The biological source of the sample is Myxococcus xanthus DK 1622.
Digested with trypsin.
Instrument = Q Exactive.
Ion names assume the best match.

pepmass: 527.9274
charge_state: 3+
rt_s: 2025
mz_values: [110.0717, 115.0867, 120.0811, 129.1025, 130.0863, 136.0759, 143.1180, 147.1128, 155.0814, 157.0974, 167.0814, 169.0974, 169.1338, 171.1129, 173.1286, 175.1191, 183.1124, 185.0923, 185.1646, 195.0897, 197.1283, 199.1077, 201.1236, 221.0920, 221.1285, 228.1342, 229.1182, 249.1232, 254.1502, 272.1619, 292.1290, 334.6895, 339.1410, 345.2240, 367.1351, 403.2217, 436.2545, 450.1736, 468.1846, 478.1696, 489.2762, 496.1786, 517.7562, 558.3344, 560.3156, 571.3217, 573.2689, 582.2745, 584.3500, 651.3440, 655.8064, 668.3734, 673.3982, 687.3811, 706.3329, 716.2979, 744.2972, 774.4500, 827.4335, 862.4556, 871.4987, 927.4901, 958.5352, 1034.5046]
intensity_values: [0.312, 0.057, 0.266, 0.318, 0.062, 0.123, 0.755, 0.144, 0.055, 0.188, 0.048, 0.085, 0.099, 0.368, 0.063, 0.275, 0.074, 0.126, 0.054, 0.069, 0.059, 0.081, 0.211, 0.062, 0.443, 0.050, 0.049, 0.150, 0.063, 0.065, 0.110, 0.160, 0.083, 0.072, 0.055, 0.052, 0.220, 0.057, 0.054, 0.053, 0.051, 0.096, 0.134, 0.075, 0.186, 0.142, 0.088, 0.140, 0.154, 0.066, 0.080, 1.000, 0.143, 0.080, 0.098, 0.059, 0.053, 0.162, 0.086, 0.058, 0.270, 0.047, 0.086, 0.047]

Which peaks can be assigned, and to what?
m/z 668.3734: y6
m/z 143.1180: a2
m/z 221.1285: int. TF-28
m/z 171.1129: b2
m/z 110.0717: immonium H
m/z 175.1191: y1
m/z 120.0811: immonium F
m/z 201.1236: int. VT
m/z 334.6895: y6^2
m/z 249.1232: int. TF
m/z 571.3217: y5
m/z 582.2745: y11^2
m/z 517.7562: y10^2
m/z 706.3329: y13^2
m/z 573.2689: y11-18^2
m/z 655.8064: y12^2
m/z 183.1124: int. VT-18
m/z 345.2240: y3
m/z 195.0897: int. GH
m/z 651.3440: y6-17
m/z 272.1619: b3
m/z 173.1286: int. VT-28
m/z 254.1502: b3-18
m/z 862.4556: y8
m/z 367.1351: int. GDGH
m/z 403.2217: y7^2
m/z 229.1182: int. EV
m/z 1034.5046: y10

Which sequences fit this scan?
AVTFEGDGHPPEVAR
Match probability: 99%

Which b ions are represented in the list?
b2 and b3.

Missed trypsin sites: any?
No missed cleavages.